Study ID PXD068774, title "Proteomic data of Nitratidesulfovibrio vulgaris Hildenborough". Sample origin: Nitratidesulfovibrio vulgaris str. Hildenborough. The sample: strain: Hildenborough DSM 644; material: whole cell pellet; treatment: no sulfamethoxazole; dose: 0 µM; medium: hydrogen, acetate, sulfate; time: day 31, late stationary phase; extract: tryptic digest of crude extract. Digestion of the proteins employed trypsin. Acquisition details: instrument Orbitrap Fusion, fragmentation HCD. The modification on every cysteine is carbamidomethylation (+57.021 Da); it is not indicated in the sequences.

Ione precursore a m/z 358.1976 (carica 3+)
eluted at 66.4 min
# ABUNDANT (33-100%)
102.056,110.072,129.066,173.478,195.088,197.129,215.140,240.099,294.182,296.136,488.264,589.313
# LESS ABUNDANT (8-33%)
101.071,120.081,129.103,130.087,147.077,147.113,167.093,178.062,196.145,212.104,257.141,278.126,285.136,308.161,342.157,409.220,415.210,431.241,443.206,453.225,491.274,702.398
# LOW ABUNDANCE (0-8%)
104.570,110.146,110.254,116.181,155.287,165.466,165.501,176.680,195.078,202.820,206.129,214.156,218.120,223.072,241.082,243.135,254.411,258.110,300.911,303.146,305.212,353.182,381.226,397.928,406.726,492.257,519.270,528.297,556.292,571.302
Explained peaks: 110.072 imm. H, 296.136 internal TGH, 215.140 a(2), 294.182 y(2), 589.313 y(5), 488.264 y(4), 102.056 imm. E, 147.113 y(1), 120.081 imm. F, 129.103 y(1)-H2O, 130.087 y(1)-NH3, 443.206 internal TGHF, 342.157 internal GHF, 702.398 y(6), 431.241 y(3), 101.071 imm. Q, 278.126 internal TGH-H2O, 409.220 internal LTGH, 406.726 y(7)-H2O++, 243.135 b(2), 571.302 y(5)-H2O, 353.182 b(3)-H2O
Sequence: IEQLTGHFK [99%]
PTMs: none
Elemental formula: C49H77N13O14
Calculated mass: 1071.5713 Da
Error: -0.3 ppm
Protein match: Small ribosomal subunit protein uS15 (rpsO, Q72ER5)
Position in protein: 36-44
Species: Nitratidesulfovibrio vulgaris
Observed mass: 1071.571 Da
Order not fixed by the main ion series: I1-E2